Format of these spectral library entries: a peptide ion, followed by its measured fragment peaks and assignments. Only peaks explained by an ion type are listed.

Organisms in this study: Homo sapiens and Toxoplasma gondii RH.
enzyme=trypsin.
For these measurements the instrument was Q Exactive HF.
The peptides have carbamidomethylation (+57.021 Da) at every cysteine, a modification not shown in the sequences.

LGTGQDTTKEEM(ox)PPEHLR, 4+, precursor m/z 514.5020
pic 110.072 / 43 "immonium H"
pic 175.120 / 72 "y1"
pic 288.203 / 19 "y2"
pic 374.709 / 58 "y6++"
pic 425.263 / 50 "y3"
pic 460.243 / 24 "int. TTKE"
pic 554.309 / 46 "y4"
pic 641.320 / 40 "y10++"
pic 651.359 / 369 "y5"
pic 748.412 / 1000 "y6"
pic 895.442 / 97 "y7"
pic 1153.534 / 198 "y9"
Estimated probability: 0.99

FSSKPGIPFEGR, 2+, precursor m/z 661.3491
pic 175.120 / 20 "y1"
pic 216.135 / 31 "int. SK"
pic 232.142 / 13 "y2"
pic 500.785 / 14 "y9++"
pic 588.282 / 25 "y5-NH3"
pic 605.307 / 142 "y5"
pic 718.392 / 22 "y6"
pic 775.413 / 73 "y7"
pic 855.446 / 32 "y8-NH3"
pic 872.465 / 1000 "y8"
pic 1087.598 / 43 "y10"
Estimated probability: 0.99